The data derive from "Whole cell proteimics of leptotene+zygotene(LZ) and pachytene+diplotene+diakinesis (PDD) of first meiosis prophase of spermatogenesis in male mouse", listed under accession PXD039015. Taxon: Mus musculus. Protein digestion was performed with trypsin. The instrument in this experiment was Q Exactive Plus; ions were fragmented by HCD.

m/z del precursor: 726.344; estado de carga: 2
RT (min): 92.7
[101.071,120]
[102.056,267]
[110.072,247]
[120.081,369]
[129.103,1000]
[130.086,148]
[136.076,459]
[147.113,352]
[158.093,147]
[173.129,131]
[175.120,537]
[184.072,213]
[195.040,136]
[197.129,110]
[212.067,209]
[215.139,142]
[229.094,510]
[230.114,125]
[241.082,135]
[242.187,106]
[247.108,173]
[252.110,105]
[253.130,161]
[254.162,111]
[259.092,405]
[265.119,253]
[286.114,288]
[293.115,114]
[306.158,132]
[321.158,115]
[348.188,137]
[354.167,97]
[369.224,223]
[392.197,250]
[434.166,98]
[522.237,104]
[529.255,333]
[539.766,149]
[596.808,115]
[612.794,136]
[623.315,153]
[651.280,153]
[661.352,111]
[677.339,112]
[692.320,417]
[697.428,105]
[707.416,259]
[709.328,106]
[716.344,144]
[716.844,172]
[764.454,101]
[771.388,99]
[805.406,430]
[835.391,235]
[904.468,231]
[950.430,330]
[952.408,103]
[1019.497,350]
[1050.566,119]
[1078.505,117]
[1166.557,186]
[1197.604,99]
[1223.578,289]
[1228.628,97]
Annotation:
147.113 y1
392.197 y3
529.255 y4
692.320 y5
805.406 y6
904.468 y7
1019.497 y8
1166.557 y9
1223.578 y10
229.094 b2
286.114 b3
129.103 y1-H2O
130.086 y1-NH3
212.067 b2-NH3
522.237 b9-NH3^2+
434.166 int. NGFD
110.072 immonium H
120.081 immonium F
136.076 immonium Y
Best hit: NNGFDVLYHNMK (prob. 0.99)
Modified residues: none | Molecular formula: C64H94N18O19S | Calculated monoisotopic mass: 1450.6663 Da | Matched intensity: 47% | Bond coverage: 9 of 11 | Protein's organism: Mus musculus | Observed mass: 1450.673 Da | Order taken from the database: N10-M11